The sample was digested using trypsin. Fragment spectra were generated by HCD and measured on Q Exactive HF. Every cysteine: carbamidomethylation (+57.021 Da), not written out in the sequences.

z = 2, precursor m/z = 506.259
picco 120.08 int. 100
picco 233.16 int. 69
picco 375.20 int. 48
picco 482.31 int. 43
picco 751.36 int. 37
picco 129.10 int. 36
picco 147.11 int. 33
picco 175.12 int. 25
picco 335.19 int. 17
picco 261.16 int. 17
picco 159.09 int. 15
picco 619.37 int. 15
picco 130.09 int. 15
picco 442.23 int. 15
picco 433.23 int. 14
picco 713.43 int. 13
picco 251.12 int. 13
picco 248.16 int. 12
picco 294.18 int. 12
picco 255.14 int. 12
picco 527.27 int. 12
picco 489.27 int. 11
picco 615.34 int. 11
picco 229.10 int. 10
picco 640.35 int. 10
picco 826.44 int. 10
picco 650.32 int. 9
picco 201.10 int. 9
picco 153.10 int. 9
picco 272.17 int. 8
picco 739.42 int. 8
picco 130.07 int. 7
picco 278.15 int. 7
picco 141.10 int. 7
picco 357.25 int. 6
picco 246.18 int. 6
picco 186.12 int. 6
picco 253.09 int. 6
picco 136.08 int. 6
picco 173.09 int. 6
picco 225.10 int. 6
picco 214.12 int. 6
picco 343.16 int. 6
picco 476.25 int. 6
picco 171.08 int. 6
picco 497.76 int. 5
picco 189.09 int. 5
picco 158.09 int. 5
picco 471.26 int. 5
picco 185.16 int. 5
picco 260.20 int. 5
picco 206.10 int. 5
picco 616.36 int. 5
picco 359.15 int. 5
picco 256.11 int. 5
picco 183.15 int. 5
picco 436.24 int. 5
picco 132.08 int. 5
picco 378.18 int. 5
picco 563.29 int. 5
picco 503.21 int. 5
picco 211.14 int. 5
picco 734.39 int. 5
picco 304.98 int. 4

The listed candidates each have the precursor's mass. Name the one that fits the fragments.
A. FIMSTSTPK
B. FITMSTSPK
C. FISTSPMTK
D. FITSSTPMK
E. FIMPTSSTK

FITSSTPMK (D).

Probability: 0.99
Ions assigned: [(120.08, "imm(F)"), (129.10, "y1-H2O"), (130.09, "y1-NH3"), (147.11, "y1"), (171.08, "int TS-H2O"), (189.09, "int TS"), (201.10, "int PM-CO"), (229.10, "int PM"), (233.16, "a2"), (261.16, "b2"), (278.15, "y2"), (375.20, "y3"), (476.25, "y4"), (563.29, "y5"), (650.32, "y6"), (751.36, "y7")]